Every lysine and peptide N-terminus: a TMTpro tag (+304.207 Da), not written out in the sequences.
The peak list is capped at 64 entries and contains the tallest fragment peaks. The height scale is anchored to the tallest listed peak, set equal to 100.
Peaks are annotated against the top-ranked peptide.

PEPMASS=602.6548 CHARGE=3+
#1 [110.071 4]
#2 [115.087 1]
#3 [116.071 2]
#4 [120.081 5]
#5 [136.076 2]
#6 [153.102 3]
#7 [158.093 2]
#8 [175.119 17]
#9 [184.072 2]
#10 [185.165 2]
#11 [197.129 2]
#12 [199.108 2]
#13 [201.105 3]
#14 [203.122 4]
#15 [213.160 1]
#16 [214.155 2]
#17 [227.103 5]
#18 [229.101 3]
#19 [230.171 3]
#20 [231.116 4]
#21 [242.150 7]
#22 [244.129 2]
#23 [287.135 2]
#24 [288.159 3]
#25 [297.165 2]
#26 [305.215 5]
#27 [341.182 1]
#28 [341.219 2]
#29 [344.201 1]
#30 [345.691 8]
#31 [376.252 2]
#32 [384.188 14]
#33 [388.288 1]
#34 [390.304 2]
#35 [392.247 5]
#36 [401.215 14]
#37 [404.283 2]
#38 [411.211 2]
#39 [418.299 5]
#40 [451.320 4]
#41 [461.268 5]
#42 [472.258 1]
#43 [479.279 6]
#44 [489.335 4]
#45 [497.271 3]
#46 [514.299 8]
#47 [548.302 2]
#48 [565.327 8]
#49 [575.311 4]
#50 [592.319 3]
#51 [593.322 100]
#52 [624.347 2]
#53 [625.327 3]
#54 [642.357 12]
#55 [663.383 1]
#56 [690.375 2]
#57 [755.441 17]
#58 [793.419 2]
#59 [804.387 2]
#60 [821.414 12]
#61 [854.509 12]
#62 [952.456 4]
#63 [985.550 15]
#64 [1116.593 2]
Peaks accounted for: 175.119 y1; 401.215 y3; 514.299 y4; 642.357 y5; 755.441 y6; 854.509 y7; 985.550 y8; 1116.593 y9; 392.247 b1; 479.279 b2; 593.322 b3; 690.375 b4; 821.414 b5; 952.456 b6; 158.093 y1-NH3; 287.135 y2-NH3; 384.188 y3-NH3; 497.271 y4-NH3; 624.347 y5-H2O; 625.327 y5-NH3; 461.268 b2-H2O; 575.311 b3-H2O; 804.387 b5-NH3; 565.327 a3; 793.419 a5; 185.165 int(VL-CO); 199.108 int(PE-CO); 201.105 int(PM-CO); 203.122 int(MV-CO); 213.160 int(VL); 214.155 int(LQ-CO); 227.103 int(PE); 229.101 int(PM); 231.116 int(MV); 242.150 int(LQ); 341.219 int(VLQ); 344.201 int(MVL); 472.258 int(MVLQ); 305.215 tag ion
Possible identities:
1. SSNPMMVLQLPER 99%
Molecular formula: C71[13C]7H133N19[15N]2O23S2
Bonds covered: 11 of 12
Protein match: mRNA export factor RAE1 (RAE1, P78406)
Position in protein: 160-172
Precursor neutral mass: 1804.943 Da

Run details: Species sampled: Homo sapiens. Sample details: strain: LNCaP; material: nuclear lysate. Digested with trypsin. Mass spectrometer: Orbitrap Exploris 480. Fragmentation method: HCD.